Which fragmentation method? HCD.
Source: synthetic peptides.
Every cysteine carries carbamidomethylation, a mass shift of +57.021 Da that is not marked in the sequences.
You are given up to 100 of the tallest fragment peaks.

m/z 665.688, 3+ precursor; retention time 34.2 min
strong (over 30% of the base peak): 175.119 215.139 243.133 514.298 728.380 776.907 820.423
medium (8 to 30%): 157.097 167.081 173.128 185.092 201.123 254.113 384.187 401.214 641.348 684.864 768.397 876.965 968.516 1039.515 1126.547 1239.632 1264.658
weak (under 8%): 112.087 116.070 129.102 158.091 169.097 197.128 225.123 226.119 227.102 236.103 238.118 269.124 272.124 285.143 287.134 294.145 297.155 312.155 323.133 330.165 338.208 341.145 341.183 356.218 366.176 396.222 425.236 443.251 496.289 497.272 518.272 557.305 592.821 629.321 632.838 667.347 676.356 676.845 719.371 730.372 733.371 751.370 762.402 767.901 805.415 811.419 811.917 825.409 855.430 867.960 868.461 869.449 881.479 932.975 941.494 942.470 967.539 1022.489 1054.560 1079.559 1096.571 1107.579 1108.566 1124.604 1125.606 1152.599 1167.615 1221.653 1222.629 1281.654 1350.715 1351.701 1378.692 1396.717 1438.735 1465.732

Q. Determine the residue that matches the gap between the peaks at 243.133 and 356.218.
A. gap=113.085; residue=leucine or isoleucine (L/I); residue mass=113.084

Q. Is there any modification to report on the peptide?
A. No, nothing to report.

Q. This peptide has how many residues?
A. It has 18 residues.

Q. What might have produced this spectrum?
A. LELSPSSPAQVRTDLPER [almost certain, 99%]

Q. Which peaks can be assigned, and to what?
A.
  243.133 b2
  514.298 y4
  215.139 a2
  776.907 y14^2
  175.119 y1
  820.423 y15^2
  728.380 y13^2
  876.965 y16^2
  641.348 y11^2
  684.864 y12^2
  384.187 y3-17
  768.397 y14-17^2
  401.214 y3
  254.113 int SPS-18
  185.092 int SP
  201.123 int LS
  157.097 int SP-28
  1264.658 y11-17
  968.516 y8-17
  167.081 int SP-18
  173.128 int LS-28
  312.155 int ELS-18
  297.155 int PAQ
  272.124 int SPS
  356.218 b3
  869.449 y7-17
  632.838 y11-17^2
  1096.571 y9-17
  767.901 y14-18^2
  730.372 y6
  1351.701 y12-17
  811.917 y15-17^2
  1167.615 y10-17
  227.102 int PE
  497.272 y4-17
  1438.735 y13-17
  330.165 int ELS
  225.123 b2-18
  941.494 y17^2
  811.419 b8
  868.461 y7-18
  443.251 b4
  1350.715 y12-18
  676.356 y12-17^2
  629.321 y5
  867.960 y16-18^2
  557.305 y9^2
  719.371 y13-18^2
  112.087 imm R-17
  158.091 y1-17
  932.975 y17-17^2
  967.539 y8-18
  496.289 y4-18
  592.821 y10^2
  169.097 int PA
  425.236 b4-18
  338.208 b3-18
  396.222 int PAQV
  287.134 y2-17